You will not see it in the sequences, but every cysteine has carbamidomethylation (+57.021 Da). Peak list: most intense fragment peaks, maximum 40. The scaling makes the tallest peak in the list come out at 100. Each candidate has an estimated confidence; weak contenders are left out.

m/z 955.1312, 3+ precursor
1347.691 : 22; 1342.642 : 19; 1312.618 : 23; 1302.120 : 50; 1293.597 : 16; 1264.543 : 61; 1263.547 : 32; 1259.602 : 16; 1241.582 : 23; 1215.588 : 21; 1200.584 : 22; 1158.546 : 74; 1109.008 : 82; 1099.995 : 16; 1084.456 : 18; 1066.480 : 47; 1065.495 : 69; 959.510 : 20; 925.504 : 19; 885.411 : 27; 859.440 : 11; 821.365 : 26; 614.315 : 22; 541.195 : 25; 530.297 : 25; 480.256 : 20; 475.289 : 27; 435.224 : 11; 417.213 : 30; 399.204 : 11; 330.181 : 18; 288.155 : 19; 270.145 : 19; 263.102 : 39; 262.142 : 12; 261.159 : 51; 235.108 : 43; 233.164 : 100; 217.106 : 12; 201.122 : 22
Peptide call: FISSIVSPFNSDEKANEIEEFFASR
Match confidence: very likely, 90%
Modified residues: none; Formula: C129H191N31O43; Calculated mass: 2862.3712 Da; Precursor error: +0.2 ppm; Explained intensity: 57%; Backbone bonds with an ion: 9 of 24; Observed mass: 2862.372 Da
Fragment assignments: a2 233.164, y19^2+ 1109.008, y20^2+ 1158.546, y18^2+ 1065.495, b2 261.159, y23^2+ 1302.120, b4-H2O 417.213, y7 885.411, b5-H2O 530.297, y10 1241.582, y11 1312.618, int IS 201.122, y4 480.256, int ISS 288.155, int ISS-H2O 270.145, b3-H2O 330.181, y19-H2O^2+ 1099.995, y23-NH3^2+ 1293.597, b4 435.224

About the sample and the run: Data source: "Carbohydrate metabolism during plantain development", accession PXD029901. Source organism: Musa AAB Group. Experimental condition: material: fruit pulp; extract: phenol extraction, ammonium acetate precipitation, tryptic digest. Digestion: trypsin. Note that the instrument was Q Exactive.